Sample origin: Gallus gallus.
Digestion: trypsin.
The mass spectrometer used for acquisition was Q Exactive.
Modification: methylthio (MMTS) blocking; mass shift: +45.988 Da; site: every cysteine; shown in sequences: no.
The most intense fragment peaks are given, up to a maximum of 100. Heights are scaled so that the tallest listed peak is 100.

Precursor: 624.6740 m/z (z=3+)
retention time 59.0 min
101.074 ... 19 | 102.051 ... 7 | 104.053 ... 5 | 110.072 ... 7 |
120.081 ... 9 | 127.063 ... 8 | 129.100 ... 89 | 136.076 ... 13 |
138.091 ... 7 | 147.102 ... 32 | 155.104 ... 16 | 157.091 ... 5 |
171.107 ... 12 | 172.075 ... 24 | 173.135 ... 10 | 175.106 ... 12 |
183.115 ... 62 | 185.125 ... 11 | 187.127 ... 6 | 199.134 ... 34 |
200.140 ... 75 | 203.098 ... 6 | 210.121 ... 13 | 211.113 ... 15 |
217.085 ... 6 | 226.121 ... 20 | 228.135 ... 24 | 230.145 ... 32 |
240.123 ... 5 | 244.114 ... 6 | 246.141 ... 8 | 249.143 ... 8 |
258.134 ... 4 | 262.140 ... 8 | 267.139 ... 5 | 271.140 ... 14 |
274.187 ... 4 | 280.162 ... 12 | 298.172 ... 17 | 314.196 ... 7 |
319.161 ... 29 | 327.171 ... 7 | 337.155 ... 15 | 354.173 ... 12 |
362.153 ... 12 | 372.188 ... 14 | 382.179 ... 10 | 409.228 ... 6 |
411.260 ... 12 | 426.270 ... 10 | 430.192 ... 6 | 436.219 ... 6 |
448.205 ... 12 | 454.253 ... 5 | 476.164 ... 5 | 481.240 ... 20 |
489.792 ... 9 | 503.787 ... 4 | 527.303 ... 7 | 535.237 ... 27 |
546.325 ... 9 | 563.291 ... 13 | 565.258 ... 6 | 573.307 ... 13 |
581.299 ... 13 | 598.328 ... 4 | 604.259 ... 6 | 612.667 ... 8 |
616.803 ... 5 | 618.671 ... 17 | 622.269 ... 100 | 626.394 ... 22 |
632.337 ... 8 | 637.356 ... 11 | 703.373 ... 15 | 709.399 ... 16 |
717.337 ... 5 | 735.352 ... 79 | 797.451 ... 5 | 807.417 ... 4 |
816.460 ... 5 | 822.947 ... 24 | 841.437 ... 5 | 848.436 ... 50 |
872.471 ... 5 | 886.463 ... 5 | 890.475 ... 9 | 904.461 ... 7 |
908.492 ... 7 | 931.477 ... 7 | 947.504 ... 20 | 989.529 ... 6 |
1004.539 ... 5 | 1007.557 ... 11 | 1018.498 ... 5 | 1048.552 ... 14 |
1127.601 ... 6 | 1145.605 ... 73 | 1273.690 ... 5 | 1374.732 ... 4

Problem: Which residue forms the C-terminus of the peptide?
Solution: K (lysine).

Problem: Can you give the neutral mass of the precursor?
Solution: Neutral mass = 3 × (m/z − 1.00728) = 1871.000 Da.

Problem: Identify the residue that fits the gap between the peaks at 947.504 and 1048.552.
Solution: Subtraction gives 101.048, which matches the residue mass of threonine (T) (101.048).

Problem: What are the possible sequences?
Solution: QVGNVTKPTVIISSEGDK
Probability correct: 99%
Alternatives: -

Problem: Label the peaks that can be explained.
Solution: 200.140 (a(2)), 210.121 (b(2)-18), 228.135 (b(2)), 262.140 (y(2)), 271.140 (internal-VGN), 319.161 (y(3)), 372.188 (internal-GNVT), 411.260 (internal-PTVI), 426.270 (internal-VTKP), 430.192 (y(4)-18), 448.205 (y(4)), 454.253 (b(9)-18(2+)), 481.240 (b(5)-17), 503.787 (b(10)-18(2+)), 535.237 (y(5)), 573.307 (y(11)(2+)), 581.299 (b(6)-18), 604.259 (y(6)-18), 618.671 (precursor-18(3+)), 622.269 (y(6)), 637.356 (y(12)(2+)), 709.399 (b(7)-18), 717.337 (y(7)-18), 735.352 (y(7)), 822.947 (y(16)(2+)), 848.436 (y(8)), 872.471 (y(17)(2+)), 908.492 (b(9)-17), 947.504 (y(9)), 1007.557 (b(10)-17), 1048.552 (y(10)), 1127.601 (y(11)-18), 1145.605 (y(11)), 1273.690 (y(12))

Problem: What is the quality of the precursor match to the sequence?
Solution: Theoretical m/z = 624.6739, thus error = +0.1 ppm.

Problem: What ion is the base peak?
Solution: At m/z 622.269: y(6), corresponding to the last 6 residues (SSEGDK), charge 1+.